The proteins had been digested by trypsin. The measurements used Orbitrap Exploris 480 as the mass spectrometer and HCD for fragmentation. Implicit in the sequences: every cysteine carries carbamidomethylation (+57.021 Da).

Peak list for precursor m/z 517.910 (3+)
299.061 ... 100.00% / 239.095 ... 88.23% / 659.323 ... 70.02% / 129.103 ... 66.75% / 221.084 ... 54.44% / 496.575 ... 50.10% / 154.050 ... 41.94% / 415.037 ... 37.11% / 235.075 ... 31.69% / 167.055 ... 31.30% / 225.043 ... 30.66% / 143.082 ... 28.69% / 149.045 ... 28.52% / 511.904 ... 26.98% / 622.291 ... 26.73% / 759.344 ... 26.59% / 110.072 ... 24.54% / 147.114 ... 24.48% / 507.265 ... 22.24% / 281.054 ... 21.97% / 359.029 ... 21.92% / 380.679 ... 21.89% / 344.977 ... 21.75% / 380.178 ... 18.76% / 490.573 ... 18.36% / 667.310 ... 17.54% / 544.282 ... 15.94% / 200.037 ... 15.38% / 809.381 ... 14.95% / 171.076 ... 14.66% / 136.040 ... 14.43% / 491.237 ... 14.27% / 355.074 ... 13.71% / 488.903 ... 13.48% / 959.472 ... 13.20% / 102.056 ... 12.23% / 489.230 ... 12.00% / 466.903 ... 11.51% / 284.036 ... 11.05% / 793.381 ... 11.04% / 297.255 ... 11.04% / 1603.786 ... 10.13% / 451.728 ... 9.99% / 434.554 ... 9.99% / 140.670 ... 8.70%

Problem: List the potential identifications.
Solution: SM(ox)TEKTVHDVCTK
ID confidence: near certain

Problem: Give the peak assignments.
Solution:
147.11 y1
507.27 y4
622.29 y5
759.34 y6
380.18 y6^2+
959.47 y8
544.28 y9^2+
659.32 y11^2+
488.90 y12^3+
235.08 b2
793.38 b7
129.10 y1-H2O
171.08 b2-CH4SO
496.58 prec-CH4SO^3+
511.90 prec-H2O^3+
102.06 immonium E
110.07 immonium H